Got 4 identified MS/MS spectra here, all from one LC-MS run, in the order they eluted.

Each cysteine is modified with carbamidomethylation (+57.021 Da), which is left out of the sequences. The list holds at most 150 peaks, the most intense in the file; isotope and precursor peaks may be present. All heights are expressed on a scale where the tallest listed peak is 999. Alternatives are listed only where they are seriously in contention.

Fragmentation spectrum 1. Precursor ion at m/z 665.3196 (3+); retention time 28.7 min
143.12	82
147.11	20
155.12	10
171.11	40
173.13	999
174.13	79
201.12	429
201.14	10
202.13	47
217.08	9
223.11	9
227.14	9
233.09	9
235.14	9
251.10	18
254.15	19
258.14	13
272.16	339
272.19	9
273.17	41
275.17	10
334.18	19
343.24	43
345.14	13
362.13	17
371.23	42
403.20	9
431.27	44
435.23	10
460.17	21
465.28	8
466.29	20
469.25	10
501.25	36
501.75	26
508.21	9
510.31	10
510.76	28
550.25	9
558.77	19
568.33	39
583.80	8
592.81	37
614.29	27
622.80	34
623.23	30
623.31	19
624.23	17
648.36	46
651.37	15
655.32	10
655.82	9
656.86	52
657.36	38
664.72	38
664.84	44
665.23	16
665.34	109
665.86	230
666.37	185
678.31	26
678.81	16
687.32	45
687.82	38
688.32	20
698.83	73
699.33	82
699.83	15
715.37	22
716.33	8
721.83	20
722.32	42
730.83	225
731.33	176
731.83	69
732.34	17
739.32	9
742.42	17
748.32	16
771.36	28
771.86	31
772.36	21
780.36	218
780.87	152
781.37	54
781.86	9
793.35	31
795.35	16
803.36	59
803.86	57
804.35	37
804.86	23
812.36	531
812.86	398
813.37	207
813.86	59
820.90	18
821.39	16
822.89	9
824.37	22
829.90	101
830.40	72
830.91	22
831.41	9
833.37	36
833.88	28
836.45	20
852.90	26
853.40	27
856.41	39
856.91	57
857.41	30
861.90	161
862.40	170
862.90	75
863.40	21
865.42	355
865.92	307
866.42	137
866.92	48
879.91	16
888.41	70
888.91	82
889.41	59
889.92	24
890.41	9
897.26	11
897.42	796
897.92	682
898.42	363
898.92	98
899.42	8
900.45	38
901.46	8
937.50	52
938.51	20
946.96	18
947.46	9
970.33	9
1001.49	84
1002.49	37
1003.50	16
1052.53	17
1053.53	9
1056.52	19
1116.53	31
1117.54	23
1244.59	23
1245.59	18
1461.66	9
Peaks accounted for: 143.12: internal-VA-CO, 147.11: y1, 171.11: internal-VA, 173.13: a2, 174.13: a2 iso1, 201.12: b2, 202.13: b2 iso1, 217.08: internal-SE, 223.11: internal-YS-CO, 233.09: internal-YS-H2O, 251.10: internal-YS, 254.15: b3-H2O, 258.14: y2-NH3, 272.16: b3, 273.17: b3 iso1, 275.17: y2, 334.18: internal-AVY, 343.24: a4, 345.14: internal-SEQ, 371.23: b4, 431.27: y3, 460.17: internal-SEQD, 469.25: y8-CH4SO^2, 501.25: y8^2, 501.75: y8^2 iso1, 508.21: internal-YSEQ, 550.25: y9-NH3^2, 558.77: y9^2, 568.33: y4, 614.29: y10-NH3^2, 622.80: y10^2, 651.37: y5-CH4SO, 655.32: y11-CH4SO^2, 655.82: y11-CH4SO^2 iso1, 678.31: y11-H2O^2, 678.81: y11-H2O^2 iso1, 687.32: y11^2, 687.82: y11^2 iso1, 688.32: y11^2 iso2, 698.83: y12-CH4SO^2, 699.33: y12-CH4SO^2 iso1, 699.83: y12-CH4SO^2 iso2, 715.37: y5, 721.83: y12-H2O^2, 722.32: y12-NH3^2, 730.83: y12^2, 731.33: y12^2 iso1, 731.83: y12^2 iso2, 732.34: y12^2 iso3, 780.36: y13-CH4SO^2, 780.87: y13-CH4SO^2 iso1, 781.37: y13-CH4SO^2 iso2, 781.86: y13-CH4SO^2 iso3, 803.36: y13-H2O^2, 803.86: y13-H2O^2 iso1, 812.36: y13^2, 812.86: y13^2 iso1, 813.37: y13^2 iso2, 813.86: y13^2 iso3, 829.90: y14-CH4SO^2, 830.40: y14-CH4SO^2 iso1, 836.45: y7-CH4SO, 852.90: y14-H2O^2, 853.40: y14-H2O^2 iso1, 861.90: y14^2, 862.40: y14^2 iso1, 862.90: y14^2 iso2, 863.40: y14^2 iso3, 865.42: y15-CH4SO^2, 865.92: y15-CH4SO^2 iso1, 866.42: y15-CH4SO^2 iso2, 866.92: y15-CH4SO^2 iso3, 888.41: y15-H2O^2, 897.42: y15^2, 897.92: y15^2 iso1, 898.42: y15^2 iso2, 898.92: y15^2 iso3, 900.45: y7, 901.46: y7 iso1, 937.50: y8-CH4SO, 938.51: y8-CH4SO iso1, 946.96: y16^2, 947.46: y16^2 iso1, 1001.49: y8, 1002.49: y8 iso1, 1003.50: y8 iso2, 1052.53: y9-CH4SO, 1053.53: y9-CH4SO iso1, 1116.53: y9, 1117.54: y9 iso1, 1244.59: y10, 1245.59: y10 iso1
Match: TVAVYSEQDTGQM[Oxidation]HRQK
Confidence: firm
Mods: oxidation on M13
Calculated mass: 1992.9323 Da
Error: +2.3 ppm

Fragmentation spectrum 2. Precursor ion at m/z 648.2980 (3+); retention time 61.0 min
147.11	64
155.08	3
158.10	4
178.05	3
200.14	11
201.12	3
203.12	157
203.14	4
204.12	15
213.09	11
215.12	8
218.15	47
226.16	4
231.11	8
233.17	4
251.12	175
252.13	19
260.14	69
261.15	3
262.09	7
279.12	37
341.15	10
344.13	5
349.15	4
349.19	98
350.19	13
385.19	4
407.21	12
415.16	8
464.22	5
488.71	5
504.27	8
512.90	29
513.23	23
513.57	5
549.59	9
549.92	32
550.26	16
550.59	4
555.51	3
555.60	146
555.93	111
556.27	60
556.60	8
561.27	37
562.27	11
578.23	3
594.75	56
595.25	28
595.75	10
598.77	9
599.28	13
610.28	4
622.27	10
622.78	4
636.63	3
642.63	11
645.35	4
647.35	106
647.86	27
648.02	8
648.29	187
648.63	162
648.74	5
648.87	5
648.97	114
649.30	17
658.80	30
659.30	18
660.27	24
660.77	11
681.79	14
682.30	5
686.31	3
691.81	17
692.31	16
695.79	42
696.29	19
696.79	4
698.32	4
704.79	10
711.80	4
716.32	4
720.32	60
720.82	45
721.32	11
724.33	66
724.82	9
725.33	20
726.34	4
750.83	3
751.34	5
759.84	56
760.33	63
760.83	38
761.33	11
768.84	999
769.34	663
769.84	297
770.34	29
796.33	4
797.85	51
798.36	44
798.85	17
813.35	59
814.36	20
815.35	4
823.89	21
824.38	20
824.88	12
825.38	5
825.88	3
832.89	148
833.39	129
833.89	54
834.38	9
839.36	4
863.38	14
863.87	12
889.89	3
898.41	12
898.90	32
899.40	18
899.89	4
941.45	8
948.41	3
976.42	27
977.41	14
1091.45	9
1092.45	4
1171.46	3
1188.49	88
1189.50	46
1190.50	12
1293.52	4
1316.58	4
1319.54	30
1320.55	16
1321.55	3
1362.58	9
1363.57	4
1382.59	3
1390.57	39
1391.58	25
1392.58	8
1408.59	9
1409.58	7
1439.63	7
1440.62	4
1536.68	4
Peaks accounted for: 147.11: y1, 155.08: internal-PG, 200.14: y2-H2O, 201.12: y2-NH3, 213.09: internal-PD, 218.15: y2, 226.16: internal-KP, 251.12: a2, 252.13: a2 iso1, 260.14: internal-MK, 261.15: internal-MK iso1, 279.12: b2, 341.15: internal-PGGE, 344.13: internal-PDM, 349.19: y3, 350.19: y3 iso1, 407.21: b3, 415.16: internal-PDMA, 464.22: y4, 504.27: b4, 512.90: y14^3, 513.23: y14^3 iso1, 513.57: y14^3 iso2, 555.60: y15^3, 555.93: y15^3 iso1, 556.27: y15^3 iso2, 556.60: y15^3 iso3, 561.27: y5, 562.27: y5 iso1, 598.77: y10^2, 599.28: y16^3, 610.28: b11^2, 642.63: parent-NH3^3, 691.81: b12^2, 692.31: b12^2 iso1, 711.80: y13-NH3^2, 720.32: y13^2, 720.82: y13^2 iso1, 721.32: y13^2 iso2, 724.33: y6, 725.33: y6 iso1, 726.34: y6 iso2, 759.84: y14-H2O^2, 760.33: y14-NH3^2, 760.83: y14-NH3^2 iso1, 761.33: y14-NH3^2 iso2, 768.84: y14^2, 769.34: y14^2 iso1, 769.84: y14^2 iso2, 770.34: y14^2 iso3, 797.85: b14^2, 798.36: b14^2 iso1, 798.85: b14^2 iso2, 823.89: y15-H2O^2, 824.38: y15-NH3^2, 824.88: y15-NH3^2 iso1, 825.38: y15-NH3^2 iso2, 832.89: y15^2, 833.39: y15^2 iso1, 833.89: y15^2 iso2, 839.36: y7, 889.89: b16-H2O^2, 898.41: y16^2, 898.90: b16^2, 899.40: b16^2 iso1, 1439.63: y13, 1536.68: y14
Match: FMKPGGENSRDYPDMAK
Confidence: firm
Mods: none
Calculated mass: 1941.8713 Da
Error: +0.4 ppm

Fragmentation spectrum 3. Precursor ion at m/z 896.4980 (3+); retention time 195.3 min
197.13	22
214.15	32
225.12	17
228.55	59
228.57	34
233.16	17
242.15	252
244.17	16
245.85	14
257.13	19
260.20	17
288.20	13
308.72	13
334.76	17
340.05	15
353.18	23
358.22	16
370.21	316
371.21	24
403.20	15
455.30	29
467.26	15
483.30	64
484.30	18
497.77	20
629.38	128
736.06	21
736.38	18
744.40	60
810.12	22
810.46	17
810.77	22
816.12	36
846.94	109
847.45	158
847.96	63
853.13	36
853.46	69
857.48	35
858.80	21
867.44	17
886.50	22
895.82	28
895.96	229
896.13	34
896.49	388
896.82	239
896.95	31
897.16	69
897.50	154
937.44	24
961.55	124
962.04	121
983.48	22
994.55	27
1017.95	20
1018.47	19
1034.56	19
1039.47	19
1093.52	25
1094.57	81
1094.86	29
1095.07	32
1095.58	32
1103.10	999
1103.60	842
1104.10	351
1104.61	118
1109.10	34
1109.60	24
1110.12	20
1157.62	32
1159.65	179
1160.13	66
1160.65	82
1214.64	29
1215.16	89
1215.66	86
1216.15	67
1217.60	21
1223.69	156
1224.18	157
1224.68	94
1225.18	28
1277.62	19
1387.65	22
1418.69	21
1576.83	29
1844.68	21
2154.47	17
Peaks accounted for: 214.15: a2, 225.12: b2-NH3, 242.15: b2, 257.13: internal-QQ, 353.18: b3-NH3, 370.21: b3, 371.21: b3 iso1, 403.20: y3, 455.30: a4, 467.26: internal-QQLP, 483.30: b4, 484.30: b4 iso1, 497.77: y8^2, 629.38: y5, 744.40: y6, 816.12: y21^3, 857.48: y7, 961.55: y16^2, 994.55: y8, 1094.57: y19-NH3^2, 1095.07: y19-NH3^2 iso1, 1095.58: y19-NH3^2 iso2, 1103.10: y19^2, 1103.60: y19^2 iso1, 1104.10: y19^2 iso2, 1104.61: y19^2 iso3, 1159.65: y20^2, 1214.64: y21-H2O^2, 1215.16: y21-NH3^2, 1215.66: y21-NH3^2 iso1, 1223.69: y21^2, 1224.18: y21^2 iso1, 1224.68: y21^2 iso2, 1225.18: y21^2 iso3
Match: LQQLPADFGRLVNLQHLDLLNNR
Confidence: good
Mods: none
Calculated mass: 2686.4667 Da
Error: +2.0 ppm

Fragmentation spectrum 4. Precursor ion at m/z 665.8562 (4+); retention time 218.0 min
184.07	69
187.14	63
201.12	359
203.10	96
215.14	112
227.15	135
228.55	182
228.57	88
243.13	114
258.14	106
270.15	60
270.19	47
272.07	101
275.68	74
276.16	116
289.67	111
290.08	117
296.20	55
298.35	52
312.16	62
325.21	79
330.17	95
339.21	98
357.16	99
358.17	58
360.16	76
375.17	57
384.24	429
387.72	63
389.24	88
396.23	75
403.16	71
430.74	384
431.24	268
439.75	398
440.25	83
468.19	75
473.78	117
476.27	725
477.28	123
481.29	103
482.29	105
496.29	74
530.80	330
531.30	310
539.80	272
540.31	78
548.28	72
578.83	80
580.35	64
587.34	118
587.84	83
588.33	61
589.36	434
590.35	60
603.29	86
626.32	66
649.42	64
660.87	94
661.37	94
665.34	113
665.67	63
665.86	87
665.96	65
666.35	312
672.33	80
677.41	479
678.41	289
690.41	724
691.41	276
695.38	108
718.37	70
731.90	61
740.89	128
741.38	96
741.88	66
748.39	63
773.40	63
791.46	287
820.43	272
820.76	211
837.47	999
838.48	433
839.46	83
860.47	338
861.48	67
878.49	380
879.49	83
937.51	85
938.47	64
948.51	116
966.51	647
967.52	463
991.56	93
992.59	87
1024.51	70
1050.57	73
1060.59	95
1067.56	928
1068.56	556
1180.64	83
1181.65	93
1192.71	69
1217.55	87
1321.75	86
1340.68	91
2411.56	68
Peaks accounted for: 187.14: internal-LT-CO, 201.12: internal-SL, 215.14: internal-LT, 243.13: internal-LE, 258.14: y2-H2O, 270.19: b2, 272.07: internal-EC-H2O, 276.16: y2, 289.67: b5^2, 290.08: internal-EC, 312.16: internal-SLE-H2O, 330.17: internal-SLE, 339.21: b6^2, 384.24: b3, 387.72: b7-NH3^2, 389.24: y3, 396.23: b7^2, 403.16: internal-LEC, 430.74: b8-H2O^2, 431.24: b8-NH3^2, 439.75: b8^2, 440.25: b8^2 iso1, 476.27: y4, 477.28: y4 iso1, 481.29: b4, 496.29: b9^2, 530.80: b10-H2O^2, 531.30: b10-H2O^2 iso1, 539.80: b10^2, 540.31: b10^2 iso1, 587.34: b11-H2O^2, 587.84: b11-H2O^2 iso1, 589.36: y5, 660.87: b12^2, 661.37: b12^2 iso1, 677.41: b6, 690.41: y6, 691.41: y6 iso1, 740.89: b13^2, 741.38: b13^2 iso1, 741.88: b13^2 iso2, 791.46: b7, 820.43: y7-NH3, 837.47: y7, 838.48: y7 iso1, 860.47: b8-H2O, 861.48: b8-H2O iso1, 878.49: b8, 879.49: b8 iso1, 948.51: y8-H2O, 966.51: y8, 991.56: b9, 1060.59: b10-H2O, 1067.56: y9, 1068.56: y9 iso1, 1180.64: y10, 1181.65: y10 iso1, 1340.68: y11
Match: LRNPPVNSLSLECLTEFTISLEK
Confidence: firm
Mods: only the fixed ones
Calculated mass: 2659.3891 Da
Error: +2.5 ppm

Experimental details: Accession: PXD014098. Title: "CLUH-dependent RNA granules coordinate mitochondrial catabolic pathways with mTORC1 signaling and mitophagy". The sample was prepared from Mus musculus. Proteins extracted in 4% SDS, acetone precipitated, reduced/alkylated, LysC/trypsin digested, SDB-RPS StageTip desalted; Easy nLC 1000 with 50 cm C18 column, 240 min gradient, Q Exactive Plus DDA top10 HCD; MaxQuant LFQ. Conditions of this sample: material: primary hepatocytes; genotype: liver-specific Cluh knockout. Digested with trypsin. Ion dissociation was performed by HCD.